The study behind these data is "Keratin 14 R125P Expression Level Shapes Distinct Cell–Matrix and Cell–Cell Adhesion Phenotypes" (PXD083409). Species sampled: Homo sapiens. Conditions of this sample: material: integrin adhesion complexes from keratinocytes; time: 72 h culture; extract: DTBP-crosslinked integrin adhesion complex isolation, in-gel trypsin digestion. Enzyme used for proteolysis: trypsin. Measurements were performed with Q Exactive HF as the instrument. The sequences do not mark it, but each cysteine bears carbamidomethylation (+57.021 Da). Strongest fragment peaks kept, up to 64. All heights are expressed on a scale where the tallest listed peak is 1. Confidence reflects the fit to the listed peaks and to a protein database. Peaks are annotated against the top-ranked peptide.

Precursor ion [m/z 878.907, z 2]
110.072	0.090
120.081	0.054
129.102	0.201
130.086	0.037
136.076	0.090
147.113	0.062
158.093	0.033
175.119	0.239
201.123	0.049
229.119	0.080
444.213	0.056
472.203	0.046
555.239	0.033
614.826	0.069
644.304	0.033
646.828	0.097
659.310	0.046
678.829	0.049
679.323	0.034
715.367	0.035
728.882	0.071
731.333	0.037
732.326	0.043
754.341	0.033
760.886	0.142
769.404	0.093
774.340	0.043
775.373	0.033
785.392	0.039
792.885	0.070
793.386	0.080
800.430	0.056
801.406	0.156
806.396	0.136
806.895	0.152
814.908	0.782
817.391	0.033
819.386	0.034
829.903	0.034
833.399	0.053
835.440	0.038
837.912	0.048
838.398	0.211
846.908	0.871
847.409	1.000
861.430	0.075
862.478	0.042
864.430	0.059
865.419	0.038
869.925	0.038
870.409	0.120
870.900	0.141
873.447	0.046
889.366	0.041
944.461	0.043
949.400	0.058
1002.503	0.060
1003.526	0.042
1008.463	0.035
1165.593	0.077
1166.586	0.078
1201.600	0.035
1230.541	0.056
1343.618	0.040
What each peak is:
- 175.119: y1+
- 444.213: y4+
- 659.310: y7+
- 774.340: y8+
- 889.366: y9+
- 1230.541: y12+
- 1343.618: y13+
- 229.119: b2+
- 158.093: y1-NH3+
- 201.123: a2+
- 870.409: prec-NH3++
Candidate: VENALNNLDDGASPGDR (0.90)
Modifications: none; Molecular formula: C70H113N23O30; Cleavages seen: 8 of 16; Taxon: Homo sapiens; Observed mass: 1755.799 Da